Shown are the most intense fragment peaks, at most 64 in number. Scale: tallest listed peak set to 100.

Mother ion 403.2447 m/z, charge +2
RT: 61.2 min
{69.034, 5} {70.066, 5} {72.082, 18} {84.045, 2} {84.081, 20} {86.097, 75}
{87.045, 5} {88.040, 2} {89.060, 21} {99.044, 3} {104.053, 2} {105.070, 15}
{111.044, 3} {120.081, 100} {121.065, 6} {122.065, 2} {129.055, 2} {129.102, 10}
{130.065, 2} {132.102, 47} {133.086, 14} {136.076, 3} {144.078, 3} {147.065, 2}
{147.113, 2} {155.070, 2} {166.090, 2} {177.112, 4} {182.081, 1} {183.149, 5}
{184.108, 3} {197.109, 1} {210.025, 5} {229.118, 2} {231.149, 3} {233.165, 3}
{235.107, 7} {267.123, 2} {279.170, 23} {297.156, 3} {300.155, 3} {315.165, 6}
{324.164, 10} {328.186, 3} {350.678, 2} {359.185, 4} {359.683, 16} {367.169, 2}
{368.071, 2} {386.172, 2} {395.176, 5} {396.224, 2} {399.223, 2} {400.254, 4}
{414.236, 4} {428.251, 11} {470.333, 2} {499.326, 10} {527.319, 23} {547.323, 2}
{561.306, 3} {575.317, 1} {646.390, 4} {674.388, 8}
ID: KADIVFL [75%]
Measured neutral mass: 804.475 Da
Marked peaks:
mz,ion
132.102,y1
279.170,y2
315.165,b3
428.251,b4
527.319,b5
674.388,b6
297.156,b3-H2O
400.254,a4
499.326,a5
646.390,a6
229.118,DI internal
300.155,ADI internal
328.186,DIV internal
399.223,ADIV internal
72.082,imm(V)
84.081,imm(K-NH3)
86.097,imm(L/I)
88.040,imm(D)
120.081,imm(F)

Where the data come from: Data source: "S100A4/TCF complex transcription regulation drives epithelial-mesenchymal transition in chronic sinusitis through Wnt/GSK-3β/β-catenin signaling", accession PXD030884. The sample comes from Homo sapiens. Protease: trypsin. Run on Q Exactive HF, fragmented with HCD.